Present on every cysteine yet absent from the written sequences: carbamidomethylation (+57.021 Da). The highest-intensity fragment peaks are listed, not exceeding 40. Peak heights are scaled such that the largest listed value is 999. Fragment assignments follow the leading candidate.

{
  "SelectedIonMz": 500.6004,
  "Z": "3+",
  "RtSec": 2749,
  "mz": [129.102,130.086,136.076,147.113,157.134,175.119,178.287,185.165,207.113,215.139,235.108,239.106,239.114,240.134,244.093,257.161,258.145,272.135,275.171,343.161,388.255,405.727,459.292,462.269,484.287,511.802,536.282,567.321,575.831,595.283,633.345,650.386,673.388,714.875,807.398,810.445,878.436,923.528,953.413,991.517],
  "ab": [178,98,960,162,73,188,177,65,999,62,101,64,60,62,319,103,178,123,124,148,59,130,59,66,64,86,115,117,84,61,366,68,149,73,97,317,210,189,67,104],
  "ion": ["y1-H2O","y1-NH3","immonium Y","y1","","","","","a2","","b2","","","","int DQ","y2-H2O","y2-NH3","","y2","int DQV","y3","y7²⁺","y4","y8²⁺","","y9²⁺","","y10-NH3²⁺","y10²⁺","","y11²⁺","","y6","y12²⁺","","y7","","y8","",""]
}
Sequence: AYDQVLHDVAIQK 0.99
PTMs: none
Molecular formula: C67H106N18O21
Calculated monoisotopic mass: 1498.7780 Da
Share of listed intensity explained: 75%
Species: Escherichia coli
Order not shown by the fragments: D8-V9

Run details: Sample: Escherichia coli. Anti-FLAG pulldown with TEV elution; sulfo-SDA crosslinking (50-1000 µM) with UV stimulation at 365 nm; LysC/trypsin digestion; Superdex peptide SEC fractionation; nanoLC on 50 cm EASY-Spray C18; Orbitrap Fusion Lumos DDA with HCD; xiSEARCH. Experimental condition: run type: fraction series; strain: K12; material: affinity pull-down eluate from cell lysate; genotype: SPA-tagged rpoB; treatment: anti-FLAG pull-down, bait RpoB; extract: sulfo-SDA crosslinked tryptic peptides, peptide size exclusion fraction; fraction: SEC fraction 10. The proteins were cleaved with trypsin. What were the spectra measured on? Orbitrap Fusion Lumos.